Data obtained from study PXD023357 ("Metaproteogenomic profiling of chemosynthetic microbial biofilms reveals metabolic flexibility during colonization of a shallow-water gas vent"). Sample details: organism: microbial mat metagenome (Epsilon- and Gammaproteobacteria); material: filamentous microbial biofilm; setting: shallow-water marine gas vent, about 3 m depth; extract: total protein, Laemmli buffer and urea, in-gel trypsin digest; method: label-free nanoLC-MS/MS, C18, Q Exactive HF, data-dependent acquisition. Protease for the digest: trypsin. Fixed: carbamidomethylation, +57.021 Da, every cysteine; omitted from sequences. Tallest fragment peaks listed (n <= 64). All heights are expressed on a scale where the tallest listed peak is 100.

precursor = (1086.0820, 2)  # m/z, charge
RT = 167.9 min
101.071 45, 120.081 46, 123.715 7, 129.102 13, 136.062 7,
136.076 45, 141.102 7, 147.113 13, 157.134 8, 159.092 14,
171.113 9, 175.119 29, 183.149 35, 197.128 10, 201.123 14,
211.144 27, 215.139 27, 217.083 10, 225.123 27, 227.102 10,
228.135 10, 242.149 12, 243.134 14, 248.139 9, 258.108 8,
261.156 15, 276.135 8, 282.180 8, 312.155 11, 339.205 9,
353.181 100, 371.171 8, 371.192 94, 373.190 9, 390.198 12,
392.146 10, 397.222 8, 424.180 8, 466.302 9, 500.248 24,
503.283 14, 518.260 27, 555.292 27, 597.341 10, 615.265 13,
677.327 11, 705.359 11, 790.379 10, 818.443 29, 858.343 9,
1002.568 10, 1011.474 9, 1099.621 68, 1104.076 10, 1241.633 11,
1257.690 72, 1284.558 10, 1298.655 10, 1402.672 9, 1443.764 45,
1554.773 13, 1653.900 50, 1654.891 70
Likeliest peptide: ELQFPIWGTPLALAMIENK - 99%
Modifications: none
Formula: C102H159N23O27S
Share of listed intensity explained: 74%
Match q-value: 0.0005
Precursor neutral mass: 2170.149 Da
Residues whose order the peaks leave open: E1-L2, P5-I6, G8-T9, L11-A12, A14-M15
Interpreted peaks:
- b3-H2O, 353.18
- b3, 371.19
- y12, 1257.69
- y15 13C, 1654.89
- y10, 1099.62
- y15, 1653.90
- imm. F, 120.08
- y13, 1443.76
- imm. Q, 101.07
- int PI-CO, 183.15
- y7, 818.44
- b2-H2O, 225.12
- a2, 215.14
- int PI, 211.14
- b4, 518.26
- int PIWGT, 555.29
- b4-H2O, 500.25
- y2, 261.16
- y4, 503.28
- imm. W, 159.09
- b2, 243.13
- y1, 147.11
- y1-H2O, 129.10
- y3, 390.20
- int LQ, 242.15
- y6, 705.36
- int PLALAM, 597.34
- y9, 1002.57
- int QF-CO, 248.14
- int PLALA, 466.30
- int PLA, 282.18
- int QF, 276.14
- int PIW, 397.22